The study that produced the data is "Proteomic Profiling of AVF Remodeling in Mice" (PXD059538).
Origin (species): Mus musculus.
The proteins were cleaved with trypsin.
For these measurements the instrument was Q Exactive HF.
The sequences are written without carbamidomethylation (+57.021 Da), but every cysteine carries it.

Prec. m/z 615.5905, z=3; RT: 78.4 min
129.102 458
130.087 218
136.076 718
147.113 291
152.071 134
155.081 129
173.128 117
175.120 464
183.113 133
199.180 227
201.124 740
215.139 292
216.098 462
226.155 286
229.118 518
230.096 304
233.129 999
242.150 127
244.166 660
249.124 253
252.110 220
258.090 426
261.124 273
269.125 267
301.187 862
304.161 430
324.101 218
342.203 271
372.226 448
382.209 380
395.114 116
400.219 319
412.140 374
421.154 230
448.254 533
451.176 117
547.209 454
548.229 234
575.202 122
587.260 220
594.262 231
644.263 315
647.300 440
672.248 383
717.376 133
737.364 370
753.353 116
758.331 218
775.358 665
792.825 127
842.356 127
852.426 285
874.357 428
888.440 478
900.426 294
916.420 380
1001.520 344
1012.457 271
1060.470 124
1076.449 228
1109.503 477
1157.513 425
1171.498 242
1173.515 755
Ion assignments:
147.113 → y1
244.166 → y2
301.187 → y3
448.254 → y4
753.353 → y7
916.420 → y8
1076.449 → y9
1173.515 → y10
587.260 → y10++
792.825 → y13++
874.357 → y14++
261.124 → b2
421.154 → b3
672.248 → b5
129.102 → y1-H2O
130.087 → y1-NH3
226.155 → y2-H2O
852.426 → y8-CH4SO
1012.457 → y9-CH4SO
1109.503 → y10-CH4SO
842.356 → y14-CH4SO++
233.129 → a2
644.263 → a5
412.140 → CNH internal
575.202 → YCNH internal
136.076 → imm. Y
Possible peptides:
* PYCNHPCYSAM(ox)FGPK [50%]
* PYCNHP(ox)CYSAMFGPK [50%]
Species: Mus musculus | Observed mass: 1843.750 Da